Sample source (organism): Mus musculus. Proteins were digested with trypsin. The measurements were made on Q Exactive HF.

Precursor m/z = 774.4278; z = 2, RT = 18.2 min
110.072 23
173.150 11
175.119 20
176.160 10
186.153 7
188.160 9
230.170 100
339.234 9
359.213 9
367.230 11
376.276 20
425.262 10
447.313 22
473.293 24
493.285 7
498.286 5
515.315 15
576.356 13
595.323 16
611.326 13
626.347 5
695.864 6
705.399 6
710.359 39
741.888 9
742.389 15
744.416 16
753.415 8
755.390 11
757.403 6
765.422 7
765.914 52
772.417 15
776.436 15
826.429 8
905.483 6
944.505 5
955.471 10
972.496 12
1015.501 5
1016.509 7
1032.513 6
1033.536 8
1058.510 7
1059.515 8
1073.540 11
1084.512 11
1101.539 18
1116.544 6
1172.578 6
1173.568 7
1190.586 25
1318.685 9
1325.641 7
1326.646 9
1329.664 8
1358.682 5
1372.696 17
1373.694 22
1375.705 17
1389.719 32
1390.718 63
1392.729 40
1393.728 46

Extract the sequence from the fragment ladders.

Taking the precursor at m/z 774.4278 with its charge of 2+, we get a neutral mass of 1546.841 Da.

Start at 19.018 (water plus a proton) and follow the y series from the C-terminus:
y1 376.276: +357.258 = K(+229.16)
y2 447.313: +71.037 = A
y3 576.356: +129.043 = E
y4 705.399: +129.043 = E
y5 776.436: +71.037 = A
y6 905.483: +129.047 = E
y7 1033.536: +128.053 = Q
From the end of the y ladder to the whole peptide (MH+): 514.31 = a mass that would fit E + R, or V + W, after taking off the terminal +229.16

b series, reading in from the N-terminus, initial value a proton (1.007):
b1 359.213: +358.206 = E with the terminal +229.16
b2 515.315: +156.102 = R
b4 772.417: +257.102 = a mass that would fit A + W, or C(+57.02) + P, or E + Q
b6 972.496: +200.079 = a mass that would fit A + E
b7 1101.539: +129.043 = E
b8 1172.578: +71.039 = A
MH+ less water exceeds the last b ion by 357.26, corresponding to K(+229.16)

Peptide: [TMT6plex]-ERQEAEEAK[TMT6plex] | calculated mass: 1546.836 Da.

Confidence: near certain, 99%
Peak assignments: 230.170: tag ion | 359.213: b1 | 376.276: y1 | 447.313: y2 | 498.286: b2-NH3 | 515.315: b2 | 576.356: y3 | 595.323: y8^2+ | 626.347: b3-NH3 | 705.399: y4 | 755.390: b4-NH3 | 765.422: prec-H2O^2+ | 765.914: prec-NH3^2+ | 772.417: b4 | 776.436: y5 | 826.429: b5-NH3 | 905.483: y6 | 944.505: a6 | 955.471: b6-NH3 | 972.496: b6 | 1016.509: y7-NH3 | 1033.536: y7 | 1073.540: a7 | 1084.512: b7-NH3 | 1101.539: b7 | 1172.578: b8